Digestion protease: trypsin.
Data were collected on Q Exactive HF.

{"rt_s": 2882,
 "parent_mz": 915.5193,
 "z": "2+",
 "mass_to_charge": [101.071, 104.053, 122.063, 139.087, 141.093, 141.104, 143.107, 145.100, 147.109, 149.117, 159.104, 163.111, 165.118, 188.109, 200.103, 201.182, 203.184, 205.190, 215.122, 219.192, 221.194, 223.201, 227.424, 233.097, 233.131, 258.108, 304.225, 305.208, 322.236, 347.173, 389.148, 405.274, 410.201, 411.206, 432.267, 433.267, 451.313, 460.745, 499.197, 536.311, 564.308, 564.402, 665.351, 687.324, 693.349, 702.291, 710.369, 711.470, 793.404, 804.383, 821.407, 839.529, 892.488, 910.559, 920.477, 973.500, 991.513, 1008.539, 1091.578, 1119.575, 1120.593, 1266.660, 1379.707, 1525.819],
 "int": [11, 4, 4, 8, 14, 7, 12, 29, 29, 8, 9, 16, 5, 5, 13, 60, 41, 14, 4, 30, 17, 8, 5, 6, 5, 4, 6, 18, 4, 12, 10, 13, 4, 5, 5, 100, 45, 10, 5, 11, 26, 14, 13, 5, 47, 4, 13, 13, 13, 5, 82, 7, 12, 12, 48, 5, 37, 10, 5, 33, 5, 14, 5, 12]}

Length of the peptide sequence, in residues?
10 residues in total.

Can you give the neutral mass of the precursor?
Neutral mass: 1829.024 Da; formula: (m/z − 1.00728) × 2.

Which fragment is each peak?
[(451.31, "y1"), (564.40, "y2"), (711.47, "y3"), (839.53, "y4"), (910.56, "y5"), (433.27, "b1"), (564.31, "b2"), (693.35, "b3"), (821.41, "b4"), (920.48, "b5"), (991.51, "b6"), (1119.58, "b7"), (1266.66, "b8"), (1379.71, "b9"), (804.38, "b4-NH3"), (973.50, "b6-H2O"), (405.27, "a1"), (536.31, "a2"), (665.35, "a3"), (1091.58, "a7"), (200.10, "AQ internal"), (258.11, "EQ internal"), (389.15, "MEQ internal"), (101.07, "imm Q"), (104.05, "imm M")]

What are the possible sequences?
(+304.21)-QMEQVAQFLK(+304.21)
Match confidence: 0.99

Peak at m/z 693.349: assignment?
m/z 693.349 is labelled b3, which refers to the first 3 residues (QME), charge 1+.

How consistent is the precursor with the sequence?
Against the calculated m/z of 915.5238, the error is -4.9 ppm.

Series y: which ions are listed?
y1, y2, y3, y4 and y5.